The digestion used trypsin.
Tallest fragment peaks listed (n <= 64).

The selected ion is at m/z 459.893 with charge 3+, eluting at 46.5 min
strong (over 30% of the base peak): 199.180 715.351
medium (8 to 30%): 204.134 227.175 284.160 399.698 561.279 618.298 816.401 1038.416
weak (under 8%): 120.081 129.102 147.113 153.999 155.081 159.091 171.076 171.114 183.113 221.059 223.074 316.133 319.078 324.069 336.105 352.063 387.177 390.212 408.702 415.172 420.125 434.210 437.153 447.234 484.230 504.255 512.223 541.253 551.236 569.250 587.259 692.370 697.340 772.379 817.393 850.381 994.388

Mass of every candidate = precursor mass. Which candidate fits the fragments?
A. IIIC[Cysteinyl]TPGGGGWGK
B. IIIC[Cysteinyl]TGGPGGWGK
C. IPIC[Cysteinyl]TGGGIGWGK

Candidate A.

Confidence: 90%
Peak assignments: y1-H2O (129.102), y1 (147.113), int(PG) (155.081), immonium W (159.091), a2 (199.180), y2 (204.134), b2 (227.175), int(C[Cysteinyl]T) (324.069), int(IC[Cysteinyl]) (336.105), y3 (390.212), y9-H2O²⁺ (399.698), y9²⁺ (408.702), int(IC[Cysteinyl]T) (437.153), y4 (447.234), y5 (504.255), int(PGGGGW) (512.223), y6 (561.279), y7 (618.298), y8 (715.351), y9 (816.401), b7 (817.393), y10 (1038.416)